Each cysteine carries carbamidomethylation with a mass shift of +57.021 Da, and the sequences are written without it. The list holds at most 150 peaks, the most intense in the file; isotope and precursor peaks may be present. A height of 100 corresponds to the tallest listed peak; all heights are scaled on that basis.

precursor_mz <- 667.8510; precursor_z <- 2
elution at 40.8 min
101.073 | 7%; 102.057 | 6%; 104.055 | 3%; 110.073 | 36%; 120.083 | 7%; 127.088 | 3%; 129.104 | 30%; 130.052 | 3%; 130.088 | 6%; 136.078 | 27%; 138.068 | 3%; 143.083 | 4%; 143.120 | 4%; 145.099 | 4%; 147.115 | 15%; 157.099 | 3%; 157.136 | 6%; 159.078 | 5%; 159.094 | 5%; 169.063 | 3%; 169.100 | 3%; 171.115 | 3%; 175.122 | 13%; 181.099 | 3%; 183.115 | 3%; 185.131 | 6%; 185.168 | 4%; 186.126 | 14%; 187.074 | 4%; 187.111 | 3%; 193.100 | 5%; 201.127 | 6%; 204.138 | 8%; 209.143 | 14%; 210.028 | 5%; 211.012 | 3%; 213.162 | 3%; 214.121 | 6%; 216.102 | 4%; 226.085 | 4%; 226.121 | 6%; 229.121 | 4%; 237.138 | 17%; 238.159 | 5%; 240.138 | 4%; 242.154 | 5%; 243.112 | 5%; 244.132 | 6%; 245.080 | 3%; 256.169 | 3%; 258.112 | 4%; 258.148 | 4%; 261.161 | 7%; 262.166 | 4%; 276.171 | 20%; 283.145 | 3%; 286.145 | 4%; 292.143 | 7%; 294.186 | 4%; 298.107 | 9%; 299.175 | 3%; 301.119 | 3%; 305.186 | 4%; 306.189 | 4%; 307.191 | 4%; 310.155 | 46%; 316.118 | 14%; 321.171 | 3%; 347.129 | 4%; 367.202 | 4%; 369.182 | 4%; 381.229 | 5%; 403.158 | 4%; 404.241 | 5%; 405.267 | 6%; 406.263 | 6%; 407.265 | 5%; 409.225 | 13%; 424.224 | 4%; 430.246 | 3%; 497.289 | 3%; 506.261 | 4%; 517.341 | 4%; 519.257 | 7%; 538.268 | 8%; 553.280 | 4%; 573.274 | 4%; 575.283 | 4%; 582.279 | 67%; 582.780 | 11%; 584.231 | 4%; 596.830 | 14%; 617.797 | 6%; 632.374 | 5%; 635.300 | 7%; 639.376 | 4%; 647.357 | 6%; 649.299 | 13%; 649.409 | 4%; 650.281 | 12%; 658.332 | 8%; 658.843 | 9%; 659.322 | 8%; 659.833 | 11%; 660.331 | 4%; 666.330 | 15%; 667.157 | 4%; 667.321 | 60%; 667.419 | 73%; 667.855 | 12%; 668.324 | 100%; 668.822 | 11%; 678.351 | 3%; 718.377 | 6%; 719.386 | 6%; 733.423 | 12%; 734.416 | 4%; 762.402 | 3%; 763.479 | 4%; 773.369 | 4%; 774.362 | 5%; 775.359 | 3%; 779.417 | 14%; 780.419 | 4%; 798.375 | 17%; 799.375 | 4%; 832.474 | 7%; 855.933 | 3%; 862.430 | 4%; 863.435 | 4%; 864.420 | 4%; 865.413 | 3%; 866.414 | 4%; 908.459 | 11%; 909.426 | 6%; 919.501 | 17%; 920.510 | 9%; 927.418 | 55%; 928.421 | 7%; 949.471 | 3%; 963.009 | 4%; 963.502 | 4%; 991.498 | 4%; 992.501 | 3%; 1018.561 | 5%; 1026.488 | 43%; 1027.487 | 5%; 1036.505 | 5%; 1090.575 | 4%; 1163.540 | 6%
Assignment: LANQELFDQTR (85%)
Modified residues: none | Formula: C57H91N17O20 | Monoisotopic mass: 1333.6626 Da | Precursor error: +18.6 ppm | Backbone bonds with an ion: 7 of 10 | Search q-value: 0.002 | Organism: Brochothrix thermosphacta | Precursor neutral mass: 1333.687 Da | Cleavage: one end was not made by the enzyme | Residues whose order the peaks leave open: L1-A2, L6-F7, D8-Q9
Explained peaks:
immonium Q: 101.073
immonium E: 102.057
immonium F: 120.083
a2: 157.136
y1: 175.122
b2: 185.131
y2: 276.171
b3: 299.175
b4-H2O: 409.225
y4: 519.257
b5-H2O: 538.268
y5-NH3: 649.299
precursor-H2O(2+): 658.843
y6: 779.417
y6+i: 780.419
y7: 908.459

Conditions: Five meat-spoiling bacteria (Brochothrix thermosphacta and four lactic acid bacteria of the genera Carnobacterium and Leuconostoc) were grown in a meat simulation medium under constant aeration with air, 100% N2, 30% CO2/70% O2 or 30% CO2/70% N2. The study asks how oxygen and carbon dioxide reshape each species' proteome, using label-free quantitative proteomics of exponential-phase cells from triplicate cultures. The peptides result from digestion with trypsin. Fragment spectra were generated by HCD and measured on Q Exactive HF-X.